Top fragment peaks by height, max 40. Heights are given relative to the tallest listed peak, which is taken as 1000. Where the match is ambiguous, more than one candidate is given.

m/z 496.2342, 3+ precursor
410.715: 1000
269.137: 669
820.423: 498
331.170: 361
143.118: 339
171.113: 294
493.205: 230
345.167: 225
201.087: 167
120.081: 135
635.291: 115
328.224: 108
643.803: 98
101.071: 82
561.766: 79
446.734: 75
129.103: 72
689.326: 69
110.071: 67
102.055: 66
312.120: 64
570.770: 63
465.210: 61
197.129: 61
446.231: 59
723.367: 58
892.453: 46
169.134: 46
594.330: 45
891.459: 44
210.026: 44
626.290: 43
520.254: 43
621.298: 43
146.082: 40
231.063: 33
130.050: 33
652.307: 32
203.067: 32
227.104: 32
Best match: DDFRTKFETEQA (90%)
Modifications: none | Chemical formula: C64H95N17O24 | Monoisotopic mass: 1485.6736 Da | Explained intensity: 15% | Cleavages seen: 4 of 11 | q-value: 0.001 | Observed mass: 1485.681 Da
Peak assignments:
ion	m/z
imm(Q)	101.071
imm(E)	102.055
imm(F)	120.081
y2-NH3	201.087
a2	203.067
b2	231.063
b8²⁺	520.254
b9-H2O²⁺	561.766
b9²⁺	570.770
b10-H2O²⁺	626.290
b5	635.291

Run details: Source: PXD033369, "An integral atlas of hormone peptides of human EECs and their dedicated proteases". Organism(s): Homo sapiens. Sample conditions: genotype: wild type. The samples were not digested with a protease. The instrument used was Orbitrap Exploris 480.